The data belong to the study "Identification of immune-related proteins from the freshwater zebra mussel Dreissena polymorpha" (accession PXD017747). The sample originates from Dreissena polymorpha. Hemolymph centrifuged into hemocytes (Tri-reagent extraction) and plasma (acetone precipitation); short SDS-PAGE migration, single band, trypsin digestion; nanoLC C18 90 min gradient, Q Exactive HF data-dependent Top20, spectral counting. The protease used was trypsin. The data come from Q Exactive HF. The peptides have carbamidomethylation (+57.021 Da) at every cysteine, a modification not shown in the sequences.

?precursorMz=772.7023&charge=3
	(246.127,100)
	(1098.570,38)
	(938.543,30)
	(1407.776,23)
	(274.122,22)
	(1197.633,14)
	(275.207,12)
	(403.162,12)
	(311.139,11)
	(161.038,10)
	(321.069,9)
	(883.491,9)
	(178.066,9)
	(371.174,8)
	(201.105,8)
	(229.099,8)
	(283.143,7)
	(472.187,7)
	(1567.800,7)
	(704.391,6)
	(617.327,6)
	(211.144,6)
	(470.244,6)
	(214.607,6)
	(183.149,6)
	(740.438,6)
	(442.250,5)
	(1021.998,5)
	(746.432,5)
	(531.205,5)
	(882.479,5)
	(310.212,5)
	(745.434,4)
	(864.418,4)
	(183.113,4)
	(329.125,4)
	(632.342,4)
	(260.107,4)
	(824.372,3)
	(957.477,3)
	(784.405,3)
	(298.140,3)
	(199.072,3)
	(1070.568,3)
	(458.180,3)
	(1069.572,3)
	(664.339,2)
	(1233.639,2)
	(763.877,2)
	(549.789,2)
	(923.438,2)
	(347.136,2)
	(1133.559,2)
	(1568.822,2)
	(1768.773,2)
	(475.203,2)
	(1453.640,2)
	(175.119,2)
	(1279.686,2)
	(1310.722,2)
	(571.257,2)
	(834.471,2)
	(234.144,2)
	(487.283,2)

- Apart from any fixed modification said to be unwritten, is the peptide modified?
  No.

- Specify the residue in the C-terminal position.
  K = lysine.

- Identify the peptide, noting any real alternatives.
  CIESVCCPLVCPTPRPDKK
Probability correct: 0.99

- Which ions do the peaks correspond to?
  183.15 internal PL-CO, 211.14 internal PL, 246.13 a2, 260.11 internal VC, 274.12 b2, 275.21 y2, 310.21 internal PLV, 321.07 internal CC, 329.13 internal SVC-H2O, 347.14 internal SVC, 371.17 internal CPL, 403.16 b3, 470.24 internal CPLV, 472.19 b4-H2O, 487.28 y4, 531.21 internal CCPL, 549.79 y9 2+, 571.26 b5-H2O, 664.34 internal PTPRPD, 704.39 y12 2+, 740.44 y6, 784.41 y13 2+, 864.42 y14 2+, 938.54 y8, 957.48 y16 2+, 1022.00 y17 2+, 1098.57 y9, 1197.63 y10, 1310.72 y11, 1407.78 y12, 1567.80 y13